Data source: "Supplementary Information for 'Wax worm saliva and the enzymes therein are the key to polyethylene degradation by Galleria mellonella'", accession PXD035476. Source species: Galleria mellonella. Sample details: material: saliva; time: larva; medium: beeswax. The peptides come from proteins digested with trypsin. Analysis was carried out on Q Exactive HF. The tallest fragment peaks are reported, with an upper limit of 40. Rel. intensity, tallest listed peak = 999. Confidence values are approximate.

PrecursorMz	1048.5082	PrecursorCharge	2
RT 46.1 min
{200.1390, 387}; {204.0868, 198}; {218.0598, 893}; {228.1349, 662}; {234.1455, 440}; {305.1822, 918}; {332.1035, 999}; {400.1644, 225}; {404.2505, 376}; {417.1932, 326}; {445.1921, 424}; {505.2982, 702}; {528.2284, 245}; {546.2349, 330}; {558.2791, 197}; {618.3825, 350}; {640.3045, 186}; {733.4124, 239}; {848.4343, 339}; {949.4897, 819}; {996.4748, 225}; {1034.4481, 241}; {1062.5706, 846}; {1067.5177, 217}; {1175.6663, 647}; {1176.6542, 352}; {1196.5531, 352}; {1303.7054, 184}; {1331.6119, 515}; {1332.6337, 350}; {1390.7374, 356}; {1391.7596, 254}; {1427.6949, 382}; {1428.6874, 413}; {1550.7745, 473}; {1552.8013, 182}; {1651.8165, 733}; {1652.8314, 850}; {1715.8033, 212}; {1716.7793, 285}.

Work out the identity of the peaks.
{"y2 +SK": 234.1455, "y3 +A": 305.1822, "y4 +V": 404.2505, "y5 +T": 505.2982, "y6 +I": 618.3825, "y7 +D": 733.4124, "y8 +D": 848.4343, "y9 +T": 949.4897, "y10 +L": 1062.5706, "y11 +L": 1175.6663, "y12 +Q": 1303.7054, "y13 +S": 1390.7374, "y14 +C[+57.0215]": 1550.7745, "y15 +T": 1651.8165, "b2 +GC[+57.0215]": 218.0598, "b3 +N": 332.1035, "b4 +I": 445.1921, "b5 +T": 546.2349, "b9": 1034.4481, "b5-H2O": 528.2284, "a4": 417.1932, "int(NI-CO)": 200.1390, "int(NI)": 228.1349, "y15 isotope": 1652.8314}

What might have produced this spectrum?
GC[+57.0215]NITC[+57.0215]SQLLTDDITVASK 0.99

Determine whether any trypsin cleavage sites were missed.
None present.

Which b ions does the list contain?
b2, b3, b4, b5 and b9.

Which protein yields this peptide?
Lysozyme (LOC113510919, A0A6J1WAG2), residues 91 to 109.

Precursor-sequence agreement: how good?
The m/z calculates to 1048.5036, so the error is +4.4 ppm.